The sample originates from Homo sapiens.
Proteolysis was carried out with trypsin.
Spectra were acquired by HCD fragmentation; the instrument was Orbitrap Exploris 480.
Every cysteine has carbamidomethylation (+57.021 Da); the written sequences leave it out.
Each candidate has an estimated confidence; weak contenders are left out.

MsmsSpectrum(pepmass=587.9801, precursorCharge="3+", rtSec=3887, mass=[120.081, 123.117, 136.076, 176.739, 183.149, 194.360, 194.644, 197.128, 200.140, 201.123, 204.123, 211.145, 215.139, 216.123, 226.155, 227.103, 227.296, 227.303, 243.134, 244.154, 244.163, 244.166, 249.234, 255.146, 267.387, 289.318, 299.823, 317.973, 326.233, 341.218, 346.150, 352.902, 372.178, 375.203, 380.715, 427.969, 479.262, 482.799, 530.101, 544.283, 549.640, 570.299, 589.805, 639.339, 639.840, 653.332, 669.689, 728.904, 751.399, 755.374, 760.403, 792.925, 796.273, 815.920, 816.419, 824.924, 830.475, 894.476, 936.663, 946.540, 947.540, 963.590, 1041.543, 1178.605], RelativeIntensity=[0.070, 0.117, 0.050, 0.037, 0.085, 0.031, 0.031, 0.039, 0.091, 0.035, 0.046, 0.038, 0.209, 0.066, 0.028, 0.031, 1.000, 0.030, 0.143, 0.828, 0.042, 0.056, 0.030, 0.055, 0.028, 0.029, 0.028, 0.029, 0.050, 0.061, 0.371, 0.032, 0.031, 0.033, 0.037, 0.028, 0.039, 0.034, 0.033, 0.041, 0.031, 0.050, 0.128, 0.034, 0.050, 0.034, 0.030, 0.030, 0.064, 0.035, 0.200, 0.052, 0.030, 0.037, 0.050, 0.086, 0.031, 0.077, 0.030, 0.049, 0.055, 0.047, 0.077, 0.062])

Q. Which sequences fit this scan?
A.
#1 LEELVHFLQVM[+15.9949]YPK 0.99

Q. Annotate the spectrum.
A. immonium F at 120.081, immonium Y at 136.076, a2 at 215.139, y2-H2O at 226.155, b2 at 243.134, y2 at 244.166, int. LQV at 341.218, b3 at 372.178, int. ELVH at 479.262, y9^2 at 589.805, y10^2 at 639.339, y10^2 iso1 at 639.840, y5 at 653.332, y12-H2O^2 at 751.399, y12^2 at 760.403, y13-CH4SO^2 at 792.925, y13-H2O^2 at 815.920, y13-H2O^2 iso1 at 816.419, y13^2 at 824.924, y7-CH4SO at 830.475, y7 at 894.476, y8 at 1041.543, y9 at 1178.605

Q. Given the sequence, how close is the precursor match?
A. The error is +0.8 ppm relative to the theoretical m/z of 587.9797.

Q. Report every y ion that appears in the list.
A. y2, y5, y7, y8, y9, y10, y12 and y13.

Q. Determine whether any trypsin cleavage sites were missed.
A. No, none.

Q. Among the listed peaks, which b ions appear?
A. b2 and b3.